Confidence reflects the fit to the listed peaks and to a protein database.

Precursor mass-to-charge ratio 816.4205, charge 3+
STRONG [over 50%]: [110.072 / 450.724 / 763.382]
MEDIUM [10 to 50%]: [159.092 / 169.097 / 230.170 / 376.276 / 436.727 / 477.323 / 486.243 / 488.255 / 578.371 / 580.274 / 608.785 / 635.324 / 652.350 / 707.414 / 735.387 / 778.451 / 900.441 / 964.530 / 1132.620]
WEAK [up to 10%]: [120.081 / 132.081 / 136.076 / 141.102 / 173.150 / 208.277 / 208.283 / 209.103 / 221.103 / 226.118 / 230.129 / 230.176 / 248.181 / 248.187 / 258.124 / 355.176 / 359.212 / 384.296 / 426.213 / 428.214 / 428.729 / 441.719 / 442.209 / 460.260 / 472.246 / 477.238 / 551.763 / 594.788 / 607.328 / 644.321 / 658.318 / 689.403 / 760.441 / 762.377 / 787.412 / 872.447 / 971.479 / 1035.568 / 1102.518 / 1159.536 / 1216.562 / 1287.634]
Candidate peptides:
  (tmt)-EEFQHAMGGVPAWAETTK(tmt)	0.99
Modified residues: a TMT 6/10/11-plex tag on the N-terminus and a TMT 6/10/11-plex tag on K18
Formula: C104[13C]8H169N25[15N]2O32S
Calculated mass: 2446.2357 Da
Error: +1.6 ppm
Backbone bonds with an ion: 17 of 17
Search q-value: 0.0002
From protein: U3 small nucleolar RNA-associated protein 18 homolog (UTP18, Q9Y5J1)
Location: 184-201
Precursor neutral mass: 2446.240 Da
Order not shown by the fragments: none
Matched peaks:
110.072: imm. H
120.081: imm. F
141.102: int PA-CO
159.092: imm. W
169.097: int PA
209.103: int HA
230.129: int AW-CO
230.170: intact tag
258.124: int AW
355.176: int PAW
359.212: b1
376.276: y1
426.213: int PAWA
441.719: b5-H2O^2
442.209: b5-NH3^2
450.724: b5^2
460.260: a2
477.238: b6-H2O^2
477.323: y2
486.243: b6^2
488.255: b2
551.763: b7^2
578.371: y3
580.274: b8^2
607.328: a3
608.785: b9^2
635.324: b3
658.318: b10^2
689.403: y4-H2O
707.414: y4
735.387: a4
760.441: y5-H2O
763.382: b4
778.451: y5
872.447: a5
900.441: b5
964.530: y6
971.479: b6
1035.568: y7
1102.518: b7
1132.620: y8
1159.536: b8
1216.562: b9

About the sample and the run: This one is from Homo sapiens. Recorded for this sample: run type: fraction series; material: cells; fraction: 5. The digest was prepared with trypsin. How were the spectra acquired? On Q Exactive HF, using HCD.